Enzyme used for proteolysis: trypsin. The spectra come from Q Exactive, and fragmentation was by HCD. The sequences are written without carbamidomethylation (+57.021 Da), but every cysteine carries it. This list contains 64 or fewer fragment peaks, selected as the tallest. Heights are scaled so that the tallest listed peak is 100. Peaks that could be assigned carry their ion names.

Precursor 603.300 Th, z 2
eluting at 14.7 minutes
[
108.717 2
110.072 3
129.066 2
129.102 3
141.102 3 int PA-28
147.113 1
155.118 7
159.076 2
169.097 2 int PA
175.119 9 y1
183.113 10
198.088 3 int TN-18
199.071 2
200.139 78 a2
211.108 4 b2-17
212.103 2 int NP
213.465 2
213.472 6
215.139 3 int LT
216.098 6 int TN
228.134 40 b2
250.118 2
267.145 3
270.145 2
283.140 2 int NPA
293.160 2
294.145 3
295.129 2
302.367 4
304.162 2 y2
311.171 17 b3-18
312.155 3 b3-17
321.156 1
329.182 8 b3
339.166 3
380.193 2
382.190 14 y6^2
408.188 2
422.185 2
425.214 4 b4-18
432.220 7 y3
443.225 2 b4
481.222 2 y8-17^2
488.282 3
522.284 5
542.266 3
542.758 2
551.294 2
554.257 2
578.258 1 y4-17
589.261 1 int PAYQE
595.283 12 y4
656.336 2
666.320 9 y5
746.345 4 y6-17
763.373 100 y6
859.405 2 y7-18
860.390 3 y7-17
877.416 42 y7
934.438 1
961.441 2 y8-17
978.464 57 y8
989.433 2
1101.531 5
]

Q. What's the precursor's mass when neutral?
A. That works out to 1204.585 Da: (m/z − 1.00728) × 2.

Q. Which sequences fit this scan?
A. {"NLTNPAYQER": "99%"}

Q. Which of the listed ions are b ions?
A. b2, b3 and b4.

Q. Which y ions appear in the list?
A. y1, y2, y3, y4, y5, y6, y7 and y8.